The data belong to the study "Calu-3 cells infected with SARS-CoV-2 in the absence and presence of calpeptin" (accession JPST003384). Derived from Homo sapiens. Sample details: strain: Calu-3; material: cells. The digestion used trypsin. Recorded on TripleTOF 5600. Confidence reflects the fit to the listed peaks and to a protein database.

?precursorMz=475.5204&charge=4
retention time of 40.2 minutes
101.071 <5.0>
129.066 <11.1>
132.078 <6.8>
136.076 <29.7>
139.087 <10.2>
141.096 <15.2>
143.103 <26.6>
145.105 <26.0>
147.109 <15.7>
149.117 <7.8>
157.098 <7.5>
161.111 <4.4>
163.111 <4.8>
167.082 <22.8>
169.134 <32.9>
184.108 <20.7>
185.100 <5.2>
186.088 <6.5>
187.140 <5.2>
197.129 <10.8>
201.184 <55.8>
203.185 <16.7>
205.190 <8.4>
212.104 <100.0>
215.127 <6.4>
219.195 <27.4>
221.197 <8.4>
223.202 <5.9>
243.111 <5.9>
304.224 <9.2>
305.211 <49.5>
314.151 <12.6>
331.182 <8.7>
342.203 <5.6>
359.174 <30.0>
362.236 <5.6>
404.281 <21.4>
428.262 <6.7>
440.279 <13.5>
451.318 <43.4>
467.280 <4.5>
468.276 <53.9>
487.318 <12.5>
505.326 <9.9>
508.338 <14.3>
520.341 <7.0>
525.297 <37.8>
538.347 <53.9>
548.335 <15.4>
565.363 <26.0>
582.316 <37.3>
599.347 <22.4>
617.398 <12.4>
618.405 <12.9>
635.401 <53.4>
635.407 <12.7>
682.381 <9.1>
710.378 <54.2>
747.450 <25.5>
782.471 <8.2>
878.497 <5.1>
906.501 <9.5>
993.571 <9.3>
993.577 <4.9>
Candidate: [iTRAQ8plex]-YGGQPVPNFPSK[iTRAQ8plex]
Est. probability: 99%
Modified residues: an iTRAQ 8-plex tag on the N-terminus and an iTRAQ 8-plex tag on K12 | Precursor error: +0.7 ppm | Intensity explained: 43% | Organism: Homo sapiens | Precursor neutral mass: 1898.052 Da | Order not shown by the fragments: P5-V6, P7-N8
Ions assigned:
| m/z | ion |
|---|---|
| 710.378 | b4+ |
| 468.276 | b1+ |
| 538.347 | y2+ |
| 635.401 | y3+ |
| 305.211 | whole tag |
| 451.318 | y1+ |
| 525.297 | b2+ |
| 582.316 | b3+ |
| 359.174 | PNF internal |
| 136.076 | imm(Y) |
| 440.279 | a1+ |
| 617.398 | y3-H2O+ |
| 906.501 | b6+ |
| 993.571 | y6+ |
| 682.381 | a4+ |
| 782.471 | y4+ |
| 520.341 | y2-H2O+ |
| 243.111 | GGQ internal |
| 878.497 | y5-H2O+ |
| 101.071 | imm(Q) |